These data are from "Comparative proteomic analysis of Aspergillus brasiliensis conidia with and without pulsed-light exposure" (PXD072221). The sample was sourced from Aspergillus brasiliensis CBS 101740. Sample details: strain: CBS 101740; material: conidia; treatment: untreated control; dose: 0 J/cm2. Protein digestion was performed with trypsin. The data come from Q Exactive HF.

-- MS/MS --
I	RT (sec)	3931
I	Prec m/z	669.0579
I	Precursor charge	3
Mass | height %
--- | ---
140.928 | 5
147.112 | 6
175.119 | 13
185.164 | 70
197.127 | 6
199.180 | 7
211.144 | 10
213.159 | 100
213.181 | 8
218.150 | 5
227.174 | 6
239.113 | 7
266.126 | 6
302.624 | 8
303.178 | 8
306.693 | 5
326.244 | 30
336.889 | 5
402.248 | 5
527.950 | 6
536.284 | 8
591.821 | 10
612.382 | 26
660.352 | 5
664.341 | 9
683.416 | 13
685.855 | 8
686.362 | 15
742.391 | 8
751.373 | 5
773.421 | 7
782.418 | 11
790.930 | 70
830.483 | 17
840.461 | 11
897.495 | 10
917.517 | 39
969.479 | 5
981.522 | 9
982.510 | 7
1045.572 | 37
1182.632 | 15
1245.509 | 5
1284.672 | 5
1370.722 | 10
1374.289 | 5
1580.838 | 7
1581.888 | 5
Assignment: VLIVPLSTHQSFAPLVQR
Posterior probability: 99%
Competing matches: none in contention
Monoisotopic mass: 2004.1520 Da | Backbone bonds with an ion: 14 of 17 | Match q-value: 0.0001 | Protein's organism: Aspergillus brasiliensis | Measured neutral mass: 2004.152 Da | Stretches of unproven order: V1-L2, S7-T8, P14-L15
Identified fragments: 175.119 -> y1 | 185.164 -> a2 | 197.127 -> internal-VP | 199.180 -> internal-LI-CO | 211.144 -> internal-PL | 213.159 -> b2 | 227.174 -> internal-LI | 239.113 -> internal-TH | 266.126 -> internal-HQ | 303.178 -> y2 | 306.693 -> y5(2+) | 326.244 -> b3 | 402.248 -> y3 | 536.284 -> internal-PLSTH | 591.821 -> y10(2+) | 612.382 -> y5 | 664.341 -> internal-PLSTHQ | 683.416 -> y6 | 685.855 -> y12(2+) | 742.391 -> y13(2+) | 782.418 -> y14-NH3(2+) | 790.930 -> y14(2+) | 830.483 -> y7 | 840.461 -> y15(2+) | 917.517 -> y8 | 1045.572 -> y9 | 1182.632 -> y10 | 1370.722 -> y12 | 1580.838 -> y14